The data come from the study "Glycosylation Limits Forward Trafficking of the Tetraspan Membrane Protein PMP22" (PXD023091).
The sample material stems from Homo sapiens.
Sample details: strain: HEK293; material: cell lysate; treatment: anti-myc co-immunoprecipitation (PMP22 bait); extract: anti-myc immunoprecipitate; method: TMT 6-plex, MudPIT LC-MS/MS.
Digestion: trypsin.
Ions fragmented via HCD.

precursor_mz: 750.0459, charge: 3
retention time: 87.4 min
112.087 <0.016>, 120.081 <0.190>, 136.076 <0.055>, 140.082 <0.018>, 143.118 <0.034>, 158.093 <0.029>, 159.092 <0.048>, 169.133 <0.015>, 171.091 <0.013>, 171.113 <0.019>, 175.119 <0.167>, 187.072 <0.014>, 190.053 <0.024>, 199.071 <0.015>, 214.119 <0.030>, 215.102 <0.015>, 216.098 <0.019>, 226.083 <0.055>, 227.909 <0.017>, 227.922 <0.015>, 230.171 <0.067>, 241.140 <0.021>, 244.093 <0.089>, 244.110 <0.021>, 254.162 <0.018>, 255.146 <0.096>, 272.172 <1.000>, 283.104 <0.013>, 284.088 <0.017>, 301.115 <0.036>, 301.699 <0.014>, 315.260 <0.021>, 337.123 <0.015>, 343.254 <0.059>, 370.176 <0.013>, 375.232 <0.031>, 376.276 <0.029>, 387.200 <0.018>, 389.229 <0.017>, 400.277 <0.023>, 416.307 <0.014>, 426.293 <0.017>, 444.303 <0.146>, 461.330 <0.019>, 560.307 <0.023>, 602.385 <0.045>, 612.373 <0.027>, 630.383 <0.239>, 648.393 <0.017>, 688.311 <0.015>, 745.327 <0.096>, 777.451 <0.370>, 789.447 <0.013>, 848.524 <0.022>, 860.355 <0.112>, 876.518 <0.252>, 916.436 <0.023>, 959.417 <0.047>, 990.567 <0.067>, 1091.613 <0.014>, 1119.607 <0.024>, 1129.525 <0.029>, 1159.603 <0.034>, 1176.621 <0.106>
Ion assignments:
mz,ion
175.12,y_1
272.17,y_2
387.20,y_3
688.31,y_5
745.33,y_6
860.36,y_7
959.42,y_8
1129.53,y_10
343.25,b_1
444.30,b_2
630.38,b_3
777.45,b_4
876.52,b_5
990.57,b_6
1119.61,b_7
1176.62,b_8
158.09,y_1-NH3
254.16,y_2-H2O
255.15,y_2-NH3
370.18,y_3-NH3
426.29,b_2-H2O
612.37,b_3-H2O
1159.60,b_8-NH3
315.26,a_1
416.31,a_2
602.39,a_3
848.52,a_5
1091.61,a_7
143.12,internal-GL-CO
171.11,internal-GL
187.07,internal-EG
214.12,internal-VN
215.10,internal-VD
216.10,internal-NE-CO
226.08,internal-NE-H2O
244.09,internal-NE
244.11,internal-GW
283.10,internal-NEG-H2O
301.12,internal-NEG
112.09,immonium R-NH3
120.08,immonium F
159.09,immonium W
230.17,tag ion
Possible identities: {"[TMT6plex]-LTWFVNEGLVDGWDDPR": "99%"}
Share of listed intensity explained: 90%
Bonds covered: 15 of 16
Protein: Bifunctional glutamate/proline--tRNA ligase (EPRS1, P07814)
Protein positions: 438-454
Order not fixed by the main ion series: W13-D14